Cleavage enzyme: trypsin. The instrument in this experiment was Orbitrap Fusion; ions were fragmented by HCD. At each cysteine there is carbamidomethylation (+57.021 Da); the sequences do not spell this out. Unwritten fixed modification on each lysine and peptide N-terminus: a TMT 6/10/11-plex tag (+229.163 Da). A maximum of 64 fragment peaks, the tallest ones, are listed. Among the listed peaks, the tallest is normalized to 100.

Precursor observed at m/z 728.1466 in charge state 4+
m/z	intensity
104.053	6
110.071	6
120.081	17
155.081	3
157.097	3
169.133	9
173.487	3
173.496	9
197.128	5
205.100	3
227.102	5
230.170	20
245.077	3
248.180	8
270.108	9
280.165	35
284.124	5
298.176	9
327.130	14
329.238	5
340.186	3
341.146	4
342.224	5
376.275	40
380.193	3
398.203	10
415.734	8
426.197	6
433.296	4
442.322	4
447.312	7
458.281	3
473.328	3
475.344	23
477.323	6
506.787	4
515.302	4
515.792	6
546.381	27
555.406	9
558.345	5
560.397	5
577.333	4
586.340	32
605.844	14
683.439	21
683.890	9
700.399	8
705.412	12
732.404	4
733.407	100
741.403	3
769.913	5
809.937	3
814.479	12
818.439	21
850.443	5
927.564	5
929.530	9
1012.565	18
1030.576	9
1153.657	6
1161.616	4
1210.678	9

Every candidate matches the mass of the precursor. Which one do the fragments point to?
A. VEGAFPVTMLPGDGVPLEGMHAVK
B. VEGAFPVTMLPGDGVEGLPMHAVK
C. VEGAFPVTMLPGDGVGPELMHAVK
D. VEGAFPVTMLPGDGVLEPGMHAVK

Which one? C, VEGAFPVTMLPGDGVGPELMHAVK. Matched b and y ions by option: 20 for A, 20 for B, 23 for C and 20 for D.

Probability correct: 0.99
Annotated peaks: {"733.41": "b5", "376.28": "y1", "280.17": "int(PVT-H2O)", "586.34": "b4", "546.38": "y3", "475.34": "y2", "818.44": "y14++", "683.44": "y4", "230.17": "whole tag", "1012.57": "b8-H2O", "120.08": "Imm-F", "605.84": "y9++", "327.13": "int(PGDG)", "814.48": "y5", "705.41": "a5", "298.18": "int(PVT)", "270.11": "int(PGD)", "169.13": "int(PV-CO)", "929.53": "b7", "1030.58": "b8", "683.89": "y11++", "1210.68": "y9", "110.07": "Imm-H", "1153.66": "y8", "426.20": "int(PGDGV)", "104.05": "Imm-M", "342.22": "y4++", "769.91": "y13++", "927.56": "y6", "558.35": "a4", "329.24": "b1", "197.13": "int(PV)", "227.10": "int(PE)", "284.12": "int(GPE)", "732.40": "y12-H2O++", "515.30": "b3", "1161.62": "b9", "577.33": "y8++", "340.19": "int(PEL)", "155.08": "int(PG)", "741.40": "y12++", "157.10": "int(GV)", "458.28": "b2"}